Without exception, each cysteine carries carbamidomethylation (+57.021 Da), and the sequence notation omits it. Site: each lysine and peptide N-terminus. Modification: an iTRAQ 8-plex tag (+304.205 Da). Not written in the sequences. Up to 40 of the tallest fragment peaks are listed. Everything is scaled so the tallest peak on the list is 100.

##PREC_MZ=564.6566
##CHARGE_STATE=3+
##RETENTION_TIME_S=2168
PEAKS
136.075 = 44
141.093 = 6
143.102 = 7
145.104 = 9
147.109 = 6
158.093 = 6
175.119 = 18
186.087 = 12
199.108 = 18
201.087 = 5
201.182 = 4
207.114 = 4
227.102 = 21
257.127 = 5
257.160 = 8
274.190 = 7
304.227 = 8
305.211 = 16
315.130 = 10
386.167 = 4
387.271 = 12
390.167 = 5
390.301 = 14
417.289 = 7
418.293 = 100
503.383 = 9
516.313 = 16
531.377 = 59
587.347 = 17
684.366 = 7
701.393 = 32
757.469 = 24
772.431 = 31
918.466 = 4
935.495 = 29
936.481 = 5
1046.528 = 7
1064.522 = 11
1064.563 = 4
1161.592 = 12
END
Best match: LLPEYANAEIVR [high, 99%]
Backbone bonds with an ion: 11 of 11
Source protein: MYG1 exonuclease (Myg1, Q9JK81)
Position in protein: 66-77
Protein's organism: Mus musculus
Observed mass: 1690.948 Da
Order taken from the database: none
Peaks accounted for: 175.12 -> y1, 274.19 -> y2, 387.27 -> y3, 516.31 -> y4, 587.35 -> y5, 701.39 -> y6, 772.43 -> y7, 935.50 -> y8, 1064.52 -> y9, 1161.59 -> y10, 418.29 -> b1, 531.38 -> b2, 757.47 -> b4, 158.09 -> y1-NH3, 257.16 -> y2-NH3, 684.37 -> y6-NH3, 918.47 -> y8-NH3, 1046.53 -> y9-H2O, 390.30 -> a1, 503.38 -> a2, 186.09 -> internal AN, 199.11 -> internal PE-CO, 201.09 -> internal AE, 227.10 -> internal PE, 257.13 -> internal ANA, 315.13 -> internal NAE, 386.17 -> internal ANAE, 390.17 -> internal PEY, 136.08 -> imm(Y), 305.21 -> cleaved tag

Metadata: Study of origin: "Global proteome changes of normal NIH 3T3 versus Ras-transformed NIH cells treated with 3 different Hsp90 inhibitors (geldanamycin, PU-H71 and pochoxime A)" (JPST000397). Organism of origin: Mus musculus. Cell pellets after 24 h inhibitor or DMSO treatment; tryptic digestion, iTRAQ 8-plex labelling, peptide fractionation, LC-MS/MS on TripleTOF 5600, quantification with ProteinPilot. The sample: material: cultured fibroblast cells; time: 24 h treatment; medium: DMEM with 10% fetal bovine serum; mixed in run: normal NIH-3T3 and Ras-transformed NIH-3T3 cells treated with vehicle (DMSO), geldanamycin, PU-H71 or pochoxime A. The protease here was trypsin. Which instrument? TripleTOF 5600.